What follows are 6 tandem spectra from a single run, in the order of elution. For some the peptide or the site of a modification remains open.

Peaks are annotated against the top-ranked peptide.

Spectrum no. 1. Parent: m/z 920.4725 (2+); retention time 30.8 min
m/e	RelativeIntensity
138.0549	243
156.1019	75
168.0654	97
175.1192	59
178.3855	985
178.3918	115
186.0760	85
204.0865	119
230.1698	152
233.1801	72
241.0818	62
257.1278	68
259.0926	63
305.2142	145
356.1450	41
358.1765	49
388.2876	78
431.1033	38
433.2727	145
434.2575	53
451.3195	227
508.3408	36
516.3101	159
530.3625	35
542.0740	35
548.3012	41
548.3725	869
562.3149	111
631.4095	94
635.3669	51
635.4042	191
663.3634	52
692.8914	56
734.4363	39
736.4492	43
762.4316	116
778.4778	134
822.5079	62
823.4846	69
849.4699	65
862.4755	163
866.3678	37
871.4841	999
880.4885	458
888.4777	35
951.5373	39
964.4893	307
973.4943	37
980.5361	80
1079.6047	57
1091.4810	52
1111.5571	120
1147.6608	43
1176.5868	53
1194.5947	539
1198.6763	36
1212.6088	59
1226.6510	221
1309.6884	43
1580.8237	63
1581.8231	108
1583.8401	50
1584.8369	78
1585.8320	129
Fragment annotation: 305.2142 is cleaved tag, 433.2727 is b1, 451.3195 is y1, 530.3625 is y2-H2O, 548.3725 is y2, 562.3149 is b2, 631.4095 is y3-H3PO4, 635.3669 is a3, 663.3634 is b3, 734.4363 is a4, 762.4316 is b4, 778.4778 is y4-H3PO4, 849.4699 is b5, 871.4841 is prec-H3PO4++, 964.4893 is b6, 980.5361 is y6-H3PO4, 1079.6047 is y7-H3PO4, 1111.5571 is b7, 1194.5947 is b8-H3PO4, 1309.6884 is y9-H3PO4
Proposed peptides: {"[+304.2071]-QETVSDFT[+79.9663]PK[+304.2071]": 0.99}

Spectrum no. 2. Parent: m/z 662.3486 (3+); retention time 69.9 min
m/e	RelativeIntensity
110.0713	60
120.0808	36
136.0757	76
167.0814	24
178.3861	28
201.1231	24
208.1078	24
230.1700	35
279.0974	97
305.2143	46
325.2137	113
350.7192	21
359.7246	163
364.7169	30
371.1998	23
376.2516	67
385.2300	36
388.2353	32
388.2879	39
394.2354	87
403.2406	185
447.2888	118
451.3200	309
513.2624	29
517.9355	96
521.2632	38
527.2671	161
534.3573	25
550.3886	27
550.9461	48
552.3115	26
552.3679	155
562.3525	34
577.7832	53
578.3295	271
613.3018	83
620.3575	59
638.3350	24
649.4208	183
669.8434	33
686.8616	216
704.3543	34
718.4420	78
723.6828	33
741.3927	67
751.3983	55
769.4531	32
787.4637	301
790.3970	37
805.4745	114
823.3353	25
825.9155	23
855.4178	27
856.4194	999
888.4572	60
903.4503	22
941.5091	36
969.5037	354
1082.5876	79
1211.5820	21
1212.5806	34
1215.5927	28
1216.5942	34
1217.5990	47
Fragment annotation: 136.0757 is imm Y, 201.1231 is internal IS, 279.0974 is internal YD, 305.2143 is cleaved tag, 325.2137 is y3++, 359.7246 is y4-H3PO4++, 376.2516 is b1, 403.2406 is y5-H3PO4++, 447.2888 is b2, 451.3200 is y1, 534.3573 is y2-H2O, 552.3679 is y2, 578.3295 is b3, 649.4208 is y3, 704.3543 is y9++, 718.4420 is y4-H3PO4, 741.3927 is b4, 805.4745 is y5-H3PO4, 856.4194 is b5, 903.4503 is y5, 941.5091 is a6, 969.5037 is b6, 1082.5876 is b7
Proposed peptides: {"[+304.2071]-AAMYDIISS[+79.9663]PTK[+304.2071]": 0.98}

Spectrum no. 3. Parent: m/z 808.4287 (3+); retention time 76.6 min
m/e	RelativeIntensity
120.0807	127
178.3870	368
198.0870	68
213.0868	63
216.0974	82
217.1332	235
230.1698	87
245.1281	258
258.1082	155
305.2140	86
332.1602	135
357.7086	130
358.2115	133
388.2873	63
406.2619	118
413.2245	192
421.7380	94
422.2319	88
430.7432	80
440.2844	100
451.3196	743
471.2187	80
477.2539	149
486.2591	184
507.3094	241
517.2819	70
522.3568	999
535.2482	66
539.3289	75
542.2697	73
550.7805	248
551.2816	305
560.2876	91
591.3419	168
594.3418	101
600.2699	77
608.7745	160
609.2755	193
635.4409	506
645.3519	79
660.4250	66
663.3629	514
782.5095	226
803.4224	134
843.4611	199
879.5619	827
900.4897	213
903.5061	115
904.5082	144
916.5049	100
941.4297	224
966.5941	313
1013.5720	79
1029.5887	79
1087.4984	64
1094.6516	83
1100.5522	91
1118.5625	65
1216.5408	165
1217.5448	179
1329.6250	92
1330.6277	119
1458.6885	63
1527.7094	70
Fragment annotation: 120.0807 is imm F, 198.0870 is internal QS-H2O, 216.0974 is internal QS, 217.1332 is internal PF-CO, 245.1281 is internal PF, 258.1082 is internal QE, 305.2140 is cleaved tag, 332.1602 is internal SPF, 358.2115 is internal PFL, 406.2619 is b1, 440.2844 is y5++, 451.3196 is y1, 507.3094 is b2, 522.3568 is y2, 594.3418 is b3, 635.4409 is y3, 663.3629 is b4-H3PO4, 782.5095 is y4, 879.5619 is y5, 941.4297 is b6-H2O, 966.5941 is y6, 1087.4984 is b7, 1094.6516 is y7, 1118.5625 is b8-H3PO4, 1216.5408 is b8, 1217.5448 is b8 iso1, 1329.6250 is b9, 1330.6277 is b9 iso1
Proposed peptides: {"[+304.2071]-TTSS[+79.9663]PTQELQSPFLAK[+304.2071]": 0.95}

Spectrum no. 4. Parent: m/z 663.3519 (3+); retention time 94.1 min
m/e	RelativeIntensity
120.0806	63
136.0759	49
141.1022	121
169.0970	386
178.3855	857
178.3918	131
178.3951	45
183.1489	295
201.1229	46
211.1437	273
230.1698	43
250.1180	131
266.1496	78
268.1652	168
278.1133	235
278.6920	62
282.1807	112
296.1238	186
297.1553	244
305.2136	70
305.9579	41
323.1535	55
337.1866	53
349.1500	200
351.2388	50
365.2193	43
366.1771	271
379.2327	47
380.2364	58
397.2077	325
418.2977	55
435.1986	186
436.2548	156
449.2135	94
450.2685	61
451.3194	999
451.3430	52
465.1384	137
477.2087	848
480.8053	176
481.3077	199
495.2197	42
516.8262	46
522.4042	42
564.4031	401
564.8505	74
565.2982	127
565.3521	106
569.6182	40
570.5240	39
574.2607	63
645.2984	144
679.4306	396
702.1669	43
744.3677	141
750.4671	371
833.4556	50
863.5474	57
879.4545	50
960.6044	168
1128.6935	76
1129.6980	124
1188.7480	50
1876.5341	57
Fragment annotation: 266.1496 is internal PAP, 268.1652 is internal PAV, 282.1807 is internal APL, 296.1238 is b3-H3PO4, 297.1553 is internal PAQ, 305.2136 is cleaved tag, 365.2193 is internal PAVP, 379.2327 is internal PAPL, 397.2077 is internal PLAD, 436.2548 is internal PAVPA, 450.2685 is internal PAPLA, 451.3194 is y1, 465.1384 is b4, 480.8053 is y6++, 481.3077 is y6++ iso1, 495.2197 is b5-H3PO4, 564.4031 is y2, 564.8505 is y8++, 565.2982 is internal PAPLAD, 679.4306 is y3, 750.4671 is y4, 863.5474 is y5, 960.6044 is y6, 1128.6935 is y8
Proposed peptides: {"[+42.0106]-SS[+79.9663]PAQPAVPAPLADLK[+304.2071]": 0.90, "[+42.0106]-S[+79.9663]SPAQPAVPAPLADLK[+304.2071]": 0.05}

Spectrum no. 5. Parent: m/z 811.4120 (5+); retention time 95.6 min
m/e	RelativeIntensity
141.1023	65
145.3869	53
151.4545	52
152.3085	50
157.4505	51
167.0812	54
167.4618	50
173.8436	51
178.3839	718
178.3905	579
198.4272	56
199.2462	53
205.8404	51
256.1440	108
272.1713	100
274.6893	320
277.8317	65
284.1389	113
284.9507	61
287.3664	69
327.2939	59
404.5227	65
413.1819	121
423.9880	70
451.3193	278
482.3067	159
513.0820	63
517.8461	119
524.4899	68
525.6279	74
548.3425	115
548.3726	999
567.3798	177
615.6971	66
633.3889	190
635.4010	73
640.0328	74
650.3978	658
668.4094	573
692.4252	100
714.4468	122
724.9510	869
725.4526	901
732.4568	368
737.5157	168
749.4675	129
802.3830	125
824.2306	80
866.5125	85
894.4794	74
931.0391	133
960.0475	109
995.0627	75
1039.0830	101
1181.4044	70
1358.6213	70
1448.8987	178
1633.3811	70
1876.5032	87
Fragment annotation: 274.6893 is y2++, 413.1819 is internal PWE, 451.3193 is y1, 517.8461 is b4++, 548.3726 is y2, 567.3798 is b5++, 635.4010 is y3, 668.4094 is b7++, 692.4252 is y4, 724.9510 is b8++, 725.4526 is b8++ iso1, 737.5157 is b1, 866.5125 is b10++, 894.4794 is y6, 931.0391 is b11++, 995.0627 is b13++, 1448.8987 is b8
Proposed peptides: {"[+304.2071]-K[+304.2071]PSLVSDLPWEGAS[+79.9663]PQSPSFSGSEDSGSPK[+304.2071]": 0.35, "[+304.2071]-K[+304.2071]PSLVSDLPWEGASPQS[+79.9663]PSFSGSEDSGSPK[+304.2071]": 0.30, "[+304.2071]-K[+304.2071]PSLVSDLPWEGASPQSPSFS[+79.9663]GSEDSGSPK[+304.2071]": 0.10, "[+304.2071]-K[+304.2071]PSLVSDLPWEGASPQSPS[+79.9663]FSGSEDSGSPK[+304.2071]": 0.05}

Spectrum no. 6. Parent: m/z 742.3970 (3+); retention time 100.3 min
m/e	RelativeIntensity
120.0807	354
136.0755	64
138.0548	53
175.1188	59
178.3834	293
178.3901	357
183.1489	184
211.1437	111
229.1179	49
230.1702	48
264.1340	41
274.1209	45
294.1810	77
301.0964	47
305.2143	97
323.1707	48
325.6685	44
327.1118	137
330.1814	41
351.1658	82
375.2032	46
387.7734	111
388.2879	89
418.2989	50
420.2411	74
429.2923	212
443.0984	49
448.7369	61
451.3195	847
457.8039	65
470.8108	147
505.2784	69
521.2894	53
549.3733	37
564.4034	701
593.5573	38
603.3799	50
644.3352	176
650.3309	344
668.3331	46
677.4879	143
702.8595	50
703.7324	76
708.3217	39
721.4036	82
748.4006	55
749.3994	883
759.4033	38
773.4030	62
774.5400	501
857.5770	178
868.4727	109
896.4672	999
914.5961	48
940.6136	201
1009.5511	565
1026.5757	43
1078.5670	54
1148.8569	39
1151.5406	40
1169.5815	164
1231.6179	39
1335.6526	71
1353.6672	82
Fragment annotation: 120.0807 is imm F, 183.1489 is internal PL-CO, 211.1437 is internal PL, 229.1179 is internal EV, 274.1209 is internal IC[+57.0215], 305.2143 is cleaved tag, 387.7734 is y4++, 420.2411 is b1, 429.2923 is y5-H3PO4++, 443.0984 is internal C[+57.0215]TT[+79.9663], 451.3195 is y1, 521.2894 is b2, 564.4034 is y2, 650.3309 is b3, 677.4879 is y3, 721.4036 is a4, 749.3994 is b4, 774.5400 is y4, 857.5770 is y5-H3PO4, 868.4727 is a5, 896.4672 is b5, 1009.5511 is b6, 1169.5815 is b7, 1353.6672 is b9-H3PO4
Proposed peptides: {"[+304.2071]-DTEVFIC[+57.0215]TT[+79.9663]PLLK[+304.2071]": 0.98}

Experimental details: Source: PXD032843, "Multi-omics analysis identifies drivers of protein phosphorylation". Origin (species): Mus musculus. Experimental condition: strain: Collaborative Cross strains (mixed in multiplex); material: kidney; treatment: fasted 6 hours; extract: Fe-NTA phosphopeptide enrichment; multiplexed samples: male and female mice of 58 Collaborative Cross strains plus pooled reference. Cleaved with Lys-C. Frag. method: HCD.